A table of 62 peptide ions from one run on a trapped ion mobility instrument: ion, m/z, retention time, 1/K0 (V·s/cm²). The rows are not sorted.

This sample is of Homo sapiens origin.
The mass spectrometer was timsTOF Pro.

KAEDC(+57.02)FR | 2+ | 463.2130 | 2.7 min | 0.795
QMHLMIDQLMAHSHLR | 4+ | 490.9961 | 60.1 min | 0.779
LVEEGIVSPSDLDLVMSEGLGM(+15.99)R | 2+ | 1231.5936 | 96.0 min | 1.312
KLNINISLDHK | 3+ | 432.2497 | 40.0 min | 0.763
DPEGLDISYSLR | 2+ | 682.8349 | 64.7 min | 0.985
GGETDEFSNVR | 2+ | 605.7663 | 32.2 min | 0.912
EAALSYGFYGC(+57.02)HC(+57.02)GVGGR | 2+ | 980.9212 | 48.3 min | 1.213
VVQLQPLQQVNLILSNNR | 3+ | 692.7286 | 88.2 min | 0.936
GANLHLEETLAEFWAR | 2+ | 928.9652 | 84.8 min | 1.153
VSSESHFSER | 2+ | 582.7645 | 13.7 min | 0.901
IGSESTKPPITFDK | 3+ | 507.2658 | 40.8 min | 0.790
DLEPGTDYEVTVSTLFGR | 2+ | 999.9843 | 92.3 min | 1.167
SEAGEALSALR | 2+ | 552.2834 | 43.6 min | 0.875
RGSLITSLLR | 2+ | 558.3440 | 54.2 min | 0.919
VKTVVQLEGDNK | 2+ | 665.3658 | 29.1 min | 0.965
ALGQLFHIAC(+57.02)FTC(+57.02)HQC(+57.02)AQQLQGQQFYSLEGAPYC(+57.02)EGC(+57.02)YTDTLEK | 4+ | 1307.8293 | 86.1 min | 1.075
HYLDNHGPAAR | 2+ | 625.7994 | 16.3 min | 0.932
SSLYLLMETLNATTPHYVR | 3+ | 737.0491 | 90.0 min | 1.013
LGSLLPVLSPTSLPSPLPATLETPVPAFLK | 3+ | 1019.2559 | 110.4 min | 1.073
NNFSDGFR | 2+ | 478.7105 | 33.5 min | 0.807
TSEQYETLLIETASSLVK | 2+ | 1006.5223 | 99.0 min | 1.216
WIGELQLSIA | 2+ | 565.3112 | 91.8 min | 0.884
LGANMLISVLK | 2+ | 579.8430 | 77.3 min | 0.900
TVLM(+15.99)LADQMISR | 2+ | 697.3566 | 71.5 min | 0.986
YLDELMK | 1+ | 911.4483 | 48.2 min | 1.112
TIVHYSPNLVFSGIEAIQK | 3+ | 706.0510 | 77.5 min | 1.015
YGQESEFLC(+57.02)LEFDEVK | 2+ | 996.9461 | 81.7 min | 1.166
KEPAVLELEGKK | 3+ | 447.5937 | 29.6 min | 0.779
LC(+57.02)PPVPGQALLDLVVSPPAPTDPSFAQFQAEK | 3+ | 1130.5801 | 106.2 min | 1.109
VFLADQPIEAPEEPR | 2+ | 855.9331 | 61.1 min | 1.097
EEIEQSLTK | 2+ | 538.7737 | 31.1 min | 0.878
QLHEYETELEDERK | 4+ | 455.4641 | 32.1 min | 0.783
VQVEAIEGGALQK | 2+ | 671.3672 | 45.3 min | 0.971
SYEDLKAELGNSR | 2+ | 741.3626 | 40.7 min | 1.028
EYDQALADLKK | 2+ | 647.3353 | 38.5 min | 0.971
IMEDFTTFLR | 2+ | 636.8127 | 80.0 min | 0.945
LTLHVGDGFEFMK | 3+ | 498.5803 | 69.9 min | 0.830
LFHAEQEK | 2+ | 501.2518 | 14.6 min | 0.862
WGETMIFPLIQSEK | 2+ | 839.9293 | 89.9 min | 1.080
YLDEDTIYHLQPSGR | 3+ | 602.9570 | 54.5 min | 0.935
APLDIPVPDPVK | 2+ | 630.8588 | 70.2 min | 0.945
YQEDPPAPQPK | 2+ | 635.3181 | 26.2 min | 0.925
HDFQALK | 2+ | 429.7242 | 20.3 min | 0.800
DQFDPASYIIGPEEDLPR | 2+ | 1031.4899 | 89.8 min | 1.165
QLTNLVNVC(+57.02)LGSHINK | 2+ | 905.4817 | 58.2 min | 1.188
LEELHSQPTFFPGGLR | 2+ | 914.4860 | 61.8 min | 1.146
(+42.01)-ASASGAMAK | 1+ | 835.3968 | 23.5 min | 1.179
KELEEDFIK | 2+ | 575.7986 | 38.5 min | 0.912
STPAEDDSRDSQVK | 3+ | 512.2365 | 15.1 min | 0.785
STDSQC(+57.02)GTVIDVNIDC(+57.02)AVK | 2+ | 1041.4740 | 61.0 min | 1.169
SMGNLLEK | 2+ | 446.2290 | 36.5 min | 0.801
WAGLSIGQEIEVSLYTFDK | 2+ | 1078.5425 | 104.6 min | 1.227
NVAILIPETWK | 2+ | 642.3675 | 75.9 min | 0.955
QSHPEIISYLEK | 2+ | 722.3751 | 49.7 min | 1.038
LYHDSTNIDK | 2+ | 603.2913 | 20.3 min | 0.912
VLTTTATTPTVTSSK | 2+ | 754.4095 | 36.0 min | 1.020
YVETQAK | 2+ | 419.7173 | 1.2 min | 0.781
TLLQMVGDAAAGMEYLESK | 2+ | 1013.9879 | 101.8 min | 1.197
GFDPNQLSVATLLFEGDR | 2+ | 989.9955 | 99.8 min | 1.169
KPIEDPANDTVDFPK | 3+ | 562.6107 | 45.0 min | 0.795
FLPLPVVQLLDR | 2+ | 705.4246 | 102.4 min | 0.992
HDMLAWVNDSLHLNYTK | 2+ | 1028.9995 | 75.8 min | 1.268